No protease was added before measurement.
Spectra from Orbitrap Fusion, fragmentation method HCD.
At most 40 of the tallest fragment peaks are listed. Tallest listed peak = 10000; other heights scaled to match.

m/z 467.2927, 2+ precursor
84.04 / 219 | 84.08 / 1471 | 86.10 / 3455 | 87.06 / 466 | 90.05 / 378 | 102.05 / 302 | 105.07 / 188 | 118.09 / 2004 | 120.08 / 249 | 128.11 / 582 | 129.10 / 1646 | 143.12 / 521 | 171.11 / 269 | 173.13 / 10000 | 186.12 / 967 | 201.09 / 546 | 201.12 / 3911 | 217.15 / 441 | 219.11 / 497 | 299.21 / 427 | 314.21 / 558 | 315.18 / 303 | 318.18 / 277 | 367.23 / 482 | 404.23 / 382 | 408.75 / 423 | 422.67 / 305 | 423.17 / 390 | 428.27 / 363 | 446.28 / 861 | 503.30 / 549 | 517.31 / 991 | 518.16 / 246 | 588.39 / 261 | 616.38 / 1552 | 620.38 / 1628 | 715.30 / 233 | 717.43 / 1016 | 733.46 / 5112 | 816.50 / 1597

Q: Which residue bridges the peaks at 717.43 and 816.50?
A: Subtraction gives 99.07, which matches the residue mass of valine (V) (99.07).

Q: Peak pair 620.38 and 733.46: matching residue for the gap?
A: The difference is 113.08, which corresponds to leucine or isoleucine (L/I), residue mass 113.08.

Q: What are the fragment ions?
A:
| m/z | ion |
|---|---|
| 84.08 | imm(K-NH3) |
| 86.10 | imm(L/I) |
| 118.09 | y1 |
| 120.08 | imm(F) |
| 143.12 | internal-LG-CO |
| 171.11 | internal-LG |
| 173.13 | a2 |
| 186.12 | internal-GK |
| 201.12 | b2 |
| 217.15 | y2 |
| 219.11 | internal-FA |
| 299.21 | internal-LGK |
| 314.21 | b3 |
| 318.18 | internal-FAV |
| 367.23 | y7++ |
| 404.23 | internal-GKFA |
| 408.75 | b8++ |
| 446.28 | internal-LGKF |
| 620.38 | y6 |
| 717.43 | b7 |
| 733.46 | y7 |
| 816.50 | b8 |

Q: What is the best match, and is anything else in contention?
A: SILGKFAVV, 99%

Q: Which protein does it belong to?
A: N(6)-adenosine-methyltransferase catalytic subunit METTL3 (METTL3, Q86U44), residues 384 to 392.

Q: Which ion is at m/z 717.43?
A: m/z 717.43 represents b7, namely the first 7 residues (SILGKFA), charge 1+.